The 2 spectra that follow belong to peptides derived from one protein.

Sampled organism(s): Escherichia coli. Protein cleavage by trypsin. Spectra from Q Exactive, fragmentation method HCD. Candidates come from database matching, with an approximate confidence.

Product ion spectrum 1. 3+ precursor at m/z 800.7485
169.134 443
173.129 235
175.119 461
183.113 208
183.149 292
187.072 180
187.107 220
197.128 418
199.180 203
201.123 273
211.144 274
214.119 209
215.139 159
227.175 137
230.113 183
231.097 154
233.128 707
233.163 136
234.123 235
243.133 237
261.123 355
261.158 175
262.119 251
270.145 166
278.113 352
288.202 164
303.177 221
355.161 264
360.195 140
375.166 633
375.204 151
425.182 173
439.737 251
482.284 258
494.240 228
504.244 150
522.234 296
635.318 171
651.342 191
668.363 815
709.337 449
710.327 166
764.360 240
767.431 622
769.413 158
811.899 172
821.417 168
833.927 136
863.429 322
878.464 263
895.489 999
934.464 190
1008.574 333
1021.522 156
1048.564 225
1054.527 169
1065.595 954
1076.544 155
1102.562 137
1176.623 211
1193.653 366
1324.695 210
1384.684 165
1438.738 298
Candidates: {"VPYNFLEVNMQGIQVWH(cam)LR": 0.90}
Peak annotations:
m/z 169.134: a(2)
m/z 175.119: y(1)
m/z 197.128: b(2)
m/z 214.119: internal-VN
m/z 215.139: internal-LE-CO
m/z 233.128: internal-PY-CO
m/z 233.163: internal-FL-CO
m/z 234.123: internal-NF-CO
m/z 243.133: internal-LE
m/z 261.123: internal-PY
m/z 261.158: internal-FL
m/z 262.119: internal-NF
m/z 278.113: internal-YN
m/z 288.202: y(2)
m/z 360.195: b(3)
m/z 375.166: internal-PYN
m/z 375.204: internal-NFL
m/z 425.182: internal-YNF
m/z 439.737: y(6)-NH3(2+)
m/z 482.284: y(3)
m/z 504.244: internal-NFLE
m/z 522.234: internal-PYNF
m/z 635.318: internal-PYNFL
m/z 651.342: y(4)-NH3
m/z 668.363: y(4)
m/z 764.360: internal-PYNFLE
m/z 767.431: y(5)
m/z 769.413: y(12)(2+)
m/z 833.927: y(13)(2+)
m/z 863.429: b(7)
m/z 878.464: y(6)-NH3
m/z 895.489: y(6)
m/z 1008.574: y(7)
m/z 1048.564: y(8)-NH3
m/z 1065.595: y(8)
m/z 1076.544: b(9)
m/z 1102.562: y(17)(2+)
m/z 1176.623: y(9)-NH3
m/z 1193.653: y(9)
m/z 1324.695: y(10)
m/z 1438.738: y(11)

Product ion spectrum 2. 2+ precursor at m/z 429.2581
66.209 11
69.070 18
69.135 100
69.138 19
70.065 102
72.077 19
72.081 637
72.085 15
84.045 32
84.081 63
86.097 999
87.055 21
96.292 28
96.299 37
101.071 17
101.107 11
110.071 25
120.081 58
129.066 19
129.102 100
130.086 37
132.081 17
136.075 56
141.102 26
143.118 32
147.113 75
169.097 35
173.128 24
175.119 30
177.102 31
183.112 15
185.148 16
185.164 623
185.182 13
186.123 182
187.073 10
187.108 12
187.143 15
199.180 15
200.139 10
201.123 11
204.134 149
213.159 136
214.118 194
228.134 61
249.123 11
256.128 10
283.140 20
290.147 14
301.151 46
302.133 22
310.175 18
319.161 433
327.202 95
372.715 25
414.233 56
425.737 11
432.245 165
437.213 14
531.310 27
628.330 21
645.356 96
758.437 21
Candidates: {"VINVIN(deam)GK": 0.99}
Peak annotations:
m/z 72.081: imm(V)
m/z 84.081: imm(K-NH3)
m/z 86.097: imm(L/I)
m/z 87.055: imm(N)
m/z 101.107: imm(K)
m/z 129.102: y(1)-H2O
m/z 130.086: y(1)-NH3
m/z 147.113: y(1)
m/z 185.164: a(2)
m/z 186.123: y(2)-H2O
m/z 187.108: y(2)-NH3
m/z 200.139: internal-IN-CO
m/z 204.134: y(2)
m/z 213.159: b(2)
m/z 214.118: internal-NV
m/z 228.134: internal-IN
m/z 301.151: y(3)-H2O
m/z 302.133: y(3)-NH3
m/z 310.175: b(3)-NH3
m/z 319.161: y(3)
m/z 327.202: b(3)
m/z 414.233: y(4)-H2O
m/z 432.245: y(4)
m/z 531.310: y(5)
m/z 628.330: y(6)-NH3
m/z 645.356: y(6)
m/z 758.437: y(7)

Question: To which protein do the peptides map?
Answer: Outer membrane protein Slp (slp, P37194).

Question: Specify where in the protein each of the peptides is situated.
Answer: VINVINGK (59-66), VPYNFLEVNMQGIQVWHLR (129-147).

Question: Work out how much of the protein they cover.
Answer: Together they cover 27 out of 188 residues (14%).